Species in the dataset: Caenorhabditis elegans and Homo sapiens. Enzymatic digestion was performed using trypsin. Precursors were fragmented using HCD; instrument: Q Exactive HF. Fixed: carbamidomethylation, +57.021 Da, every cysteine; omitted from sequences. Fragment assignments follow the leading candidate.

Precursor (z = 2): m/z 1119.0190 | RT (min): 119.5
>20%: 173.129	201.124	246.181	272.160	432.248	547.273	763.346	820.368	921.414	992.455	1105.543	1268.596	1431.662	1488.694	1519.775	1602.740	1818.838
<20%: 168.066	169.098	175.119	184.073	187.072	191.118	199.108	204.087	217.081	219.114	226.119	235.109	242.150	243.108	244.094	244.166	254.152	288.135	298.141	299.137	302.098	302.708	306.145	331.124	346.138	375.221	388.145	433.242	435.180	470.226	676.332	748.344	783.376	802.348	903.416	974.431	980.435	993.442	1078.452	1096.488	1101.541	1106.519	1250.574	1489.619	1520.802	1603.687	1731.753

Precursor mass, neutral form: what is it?
2236.023 Da; that is (m/z − 1.00728) times 2.

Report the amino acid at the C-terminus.
Lysine (K)

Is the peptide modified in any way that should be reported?
No, none.

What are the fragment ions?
[(992.455, "y10"), (201.124, "b2"), (272.160, "b3"), (1268.596, "y12"), (921.414, "y9"), (1105.543, "y11"), (173.129, "a2"), (820.368, "y8"), (432.248, "y4"), (1488.694, "y14"), (1602.740, "y15"), (547.273, "y5"), (246.181, "y2"), (763.346, "y7"), (1431.662, "y13"), (191.118, "AF-28 internal"), (219.114, "AF internal"), (1731.753, "y16"), (235.109, "FS internal"), (974.431, "y10-18"), (217.081, "SE internal"), (331.124, "SEN internal"), (244.166, "a3"), (1250.574, "y12-18"), (388.145, "SENG internal"), (254.152, "b3-18"), (903.416, "y9-18"), (306.145, "AFS internal"), (302.098, "EDG internal"), (802.348, "y8-18"), (375.221, "y3"), (244.094, "EN internal"), (187.072, "GE internal"), (288.135, "AFS-18 internal")]

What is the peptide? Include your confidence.
SIAFSENGYYLATGSEDGEVK [firm]

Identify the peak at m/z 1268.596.
Peak m/z 1268.596 -> y12: the last 12 residues (YLATGSEDGEVK), charge 1+.

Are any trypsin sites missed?
No, none.

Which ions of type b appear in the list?
b2 and b3.